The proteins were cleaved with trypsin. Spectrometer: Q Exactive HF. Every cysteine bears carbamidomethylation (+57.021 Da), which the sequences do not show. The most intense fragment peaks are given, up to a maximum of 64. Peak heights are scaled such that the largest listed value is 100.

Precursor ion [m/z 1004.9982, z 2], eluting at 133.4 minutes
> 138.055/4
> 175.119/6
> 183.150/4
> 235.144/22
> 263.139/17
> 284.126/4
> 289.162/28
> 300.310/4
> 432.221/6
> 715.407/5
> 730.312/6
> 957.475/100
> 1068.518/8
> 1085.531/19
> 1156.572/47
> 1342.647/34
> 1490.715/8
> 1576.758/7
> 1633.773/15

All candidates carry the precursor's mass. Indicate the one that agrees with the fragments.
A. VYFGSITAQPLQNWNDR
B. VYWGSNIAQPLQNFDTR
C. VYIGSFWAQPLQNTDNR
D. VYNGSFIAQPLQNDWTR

Answer: C
Matches among the b and y ions: 3 for A, 2 for B, 9 for C and 2 for D.

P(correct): 0.99
Peak annotations:
mz,ion
175.119,y1
289.162,y2
957.475,y8
1085.531,y9
1156.572,y10
1342.647,y11
1576.758,y13
1633.773,y14
263.139,b2
730.312,y6-NH3
235.144,a2